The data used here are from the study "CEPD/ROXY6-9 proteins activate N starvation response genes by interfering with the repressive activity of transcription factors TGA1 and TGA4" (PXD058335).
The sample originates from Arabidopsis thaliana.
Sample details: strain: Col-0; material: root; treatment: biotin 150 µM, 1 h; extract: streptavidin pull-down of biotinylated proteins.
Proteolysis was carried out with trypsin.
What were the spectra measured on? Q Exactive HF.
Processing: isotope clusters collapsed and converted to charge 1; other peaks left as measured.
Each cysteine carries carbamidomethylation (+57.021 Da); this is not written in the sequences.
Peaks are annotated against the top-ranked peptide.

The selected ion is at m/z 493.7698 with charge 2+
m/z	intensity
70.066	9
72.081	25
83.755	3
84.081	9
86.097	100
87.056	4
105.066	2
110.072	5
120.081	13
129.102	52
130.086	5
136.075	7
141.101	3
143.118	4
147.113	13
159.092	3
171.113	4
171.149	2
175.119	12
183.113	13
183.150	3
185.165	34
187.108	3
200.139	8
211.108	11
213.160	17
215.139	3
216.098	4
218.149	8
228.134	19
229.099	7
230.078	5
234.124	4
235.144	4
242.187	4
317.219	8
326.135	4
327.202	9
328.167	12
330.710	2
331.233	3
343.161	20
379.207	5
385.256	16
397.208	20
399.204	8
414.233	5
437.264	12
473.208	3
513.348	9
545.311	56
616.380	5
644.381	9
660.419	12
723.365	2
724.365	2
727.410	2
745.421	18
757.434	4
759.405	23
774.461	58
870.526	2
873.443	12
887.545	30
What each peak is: 147.11 is y1, 218.15 is y2, 317.22 is y3, 545.31 is y5, 644.38 is y6, 759.41 is y7, 873.44 is y8, 228.13 is b2, 343.16 is b3, 129.10 is y1-H2O, 130.09 is y1-NH3, 211.11 is b2-NH3, 326.14 is b3-NH3, 200.14 is a2, 143.12 is internal-VA-CO, 171.11 is internal-VA, 229.10 is internal-PM, 230.08 is internal-ND, 328.17 is internal-VPM, 399.20 is internal-PMVA, 70.07 is P immonium, 72.08 is V immonium, 84.08 is K-NH3 immonium, 86.10 is L/I immonium, 87.06 is N immonium
Interpretation: LNDVPMVAK [99%]
Molecular formula: C43H75N11O13S; Precursor error: -1.6 ppm; Intensity explained: 55%; Backbone bonds with an ion: 7 of 8; Observed mass: 985.525 Da; Order taken from the database: P5-M6